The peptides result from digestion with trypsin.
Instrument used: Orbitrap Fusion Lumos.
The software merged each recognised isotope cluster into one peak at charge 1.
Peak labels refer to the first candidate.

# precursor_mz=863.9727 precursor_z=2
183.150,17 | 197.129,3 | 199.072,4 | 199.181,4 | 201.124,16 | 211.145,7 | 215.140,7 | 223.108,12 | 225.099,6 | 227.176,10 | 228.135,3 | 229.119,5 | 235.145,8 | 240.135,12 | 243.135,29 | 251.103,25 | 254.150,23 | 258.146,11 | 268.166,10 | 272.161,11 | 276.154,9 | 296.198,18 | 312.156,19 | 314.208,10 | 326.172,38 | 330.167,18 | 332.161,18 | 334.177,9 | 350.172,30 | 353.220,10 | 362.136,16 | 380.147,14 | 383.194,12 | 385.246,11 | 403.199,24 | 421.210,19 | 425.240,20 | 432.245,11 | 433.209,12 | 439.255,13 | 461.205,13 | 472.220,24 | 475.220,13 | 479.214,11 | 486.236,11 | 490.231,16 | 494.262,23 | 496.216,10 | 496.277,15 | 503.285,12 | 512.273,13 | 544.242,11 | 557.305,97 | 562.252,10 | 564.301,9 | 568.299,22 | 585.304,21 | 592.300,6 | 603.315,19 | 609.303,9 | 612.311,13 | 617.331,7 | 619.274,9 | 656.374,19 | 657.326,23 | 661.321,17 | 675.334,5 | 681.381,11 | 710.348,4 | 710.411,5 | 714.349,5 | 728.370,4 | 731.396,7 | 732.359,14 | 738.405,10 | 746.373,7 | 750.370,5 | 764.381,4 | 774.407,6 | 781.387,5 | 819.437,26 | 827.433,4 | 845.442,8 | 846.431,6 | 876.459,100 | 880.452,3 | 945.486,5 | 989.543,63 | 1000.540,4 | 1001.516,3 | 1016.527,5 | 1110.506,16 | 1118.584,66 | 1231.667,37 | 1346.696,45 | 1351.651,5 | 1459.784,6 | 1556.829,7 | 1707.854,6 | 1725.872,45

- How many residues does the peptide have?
  16 residues in total.

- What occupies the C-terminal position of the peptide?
  Arginine, R.

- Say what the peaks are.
  876.459: y8, 557.305: y5, 1118.584: y10, 989.543: y9, 1346.696: y12, 326.172: internal PID, 1231.667: y11, 819.437: y7, 568.299: internal PIDLE, 656.374: y6, 496.277: b5, 439.255: internal LPID, 383.194: internal PPST, 681.381: internal PIDLEI, 738.405: b7, 268.166: b3, 334.177: internal IGY, 1556.829: y14, 1459.784: y13, 710.411: a7

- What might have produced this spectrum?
  GLPIDLEIGYVPPSTR 99%